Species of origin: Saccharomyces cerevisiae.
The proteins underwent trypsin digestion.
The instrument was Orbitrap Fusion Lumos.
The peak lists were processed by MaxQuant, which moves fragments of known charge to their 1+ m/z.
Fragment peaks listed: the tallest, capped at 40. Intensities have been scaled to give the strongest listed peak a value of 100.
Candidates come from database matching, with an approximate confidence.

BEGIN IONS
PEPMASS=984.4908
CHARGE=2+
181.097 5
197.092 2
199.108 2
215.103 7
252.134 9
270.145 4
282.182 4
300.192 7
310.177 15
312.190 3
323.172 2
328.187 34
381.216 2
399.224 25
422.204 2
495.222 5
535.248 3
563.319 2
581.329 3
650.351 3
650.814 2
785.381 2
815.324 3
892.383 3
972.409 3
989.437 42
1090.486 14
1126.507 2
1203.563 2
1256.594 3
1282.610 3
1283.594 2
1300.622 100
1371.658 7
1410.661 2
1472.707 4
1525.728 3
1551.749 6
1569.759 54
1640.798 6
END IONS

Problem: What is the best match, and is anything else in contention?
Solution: [+42.0106]-ATIAPTAPITPPMESTGDR (high, 99%)

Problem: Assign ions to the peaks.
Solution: [(181.097, "int(PT-H2O)"), (197.092, "b2-H2O"), (199.108, "int(PT)"), (215.103, "b2"), (252.134, "int(APT-H2O)"), (270.145, "int(APT)"), (282.182, "int(IAP)"), (300.192, "a3"), (310.177, "b3-H2O"), (312.190, "int(PIT)"), (328.187, "b3"), (381.216, "b4-H2O"), (399.224, "b4"), (495.222, "y9 2+"), (535.248, "y5"), (581.329, "int(PTAPIT)"), (650.351, "b7-H2O"), (650.814, "y12 2+"), (785.381, "y15 2+"), (892.383, "y8"), (972.409, "y9-NH3"), (989.437, "y9"), (1090.486, "y10"), (1203.563, "y11"), (1282.610, "y12-H2O"), (1283.594, "y12-NH3"), (1300.622, "y12"), (1371.658, "y13"), (1472.707, "y14"), (1551.749, "y15-H2O"), (1569.759, "y15"), (1640.798, "y16")]

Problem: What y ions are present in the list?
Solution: y5, y8, y9, y10, y11, y12, y13, y14, y15 and y16.

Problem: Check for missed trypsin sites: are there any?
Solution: There are none.

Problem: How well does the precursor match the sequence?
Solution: A theoretical m/z of 984.4908 puts the error at 0.0 ppm.

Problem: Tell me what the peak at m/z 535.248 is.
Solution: The peak at m/z 535.248 is assigned to y5, which represents the last 5 residues (STGDR), charge 1+.